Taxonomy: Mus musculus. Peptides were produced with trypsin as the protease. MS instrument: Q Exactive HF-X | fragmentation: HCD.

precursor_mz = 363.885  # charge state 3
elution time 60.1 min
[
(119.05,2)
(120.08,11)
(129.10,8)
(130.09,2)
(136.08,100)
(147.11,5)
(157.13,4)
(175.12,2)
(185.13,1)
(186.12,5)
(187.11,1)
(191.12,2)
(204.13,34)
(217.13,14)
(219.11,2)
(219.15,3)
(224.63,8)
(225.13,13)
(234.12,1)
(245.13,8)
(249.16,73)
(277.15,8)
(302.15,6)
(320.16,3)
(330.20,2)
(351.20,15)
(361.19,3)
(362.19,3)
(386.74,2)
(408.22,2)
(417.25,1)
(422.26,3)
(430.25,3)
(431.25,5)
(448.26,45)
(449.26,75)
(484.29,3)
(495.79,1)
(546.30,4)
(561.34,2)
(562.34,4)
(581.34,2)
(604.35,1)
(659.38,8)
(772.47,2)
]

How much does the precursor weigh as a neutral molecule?
Computed: 1088.633 Da. Method: (m/z − 1.00728) × 3.

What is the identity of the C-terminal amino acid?
Arginine [R].

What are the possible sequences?
1. VFAILENKR	confident, 99%

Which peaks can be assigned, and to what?
175.12: y(1), 417.25: y(3), 546.30: y(4), 659.38: y(5), 330.20: y(5)++, 772.47: y(6), 386.74: y(6)++, 422.26: y(7)++, 495.79: y(8)++, 449.26: b(8)-H2O++, 219.15: a(2), 120.08: immonium F
Probably mixed in: LRVDPVNFK [z=3] - 147.11: y(1), 408.22: y(3), 484.29: b(4), 581.34: b(5), 604.35: y(5)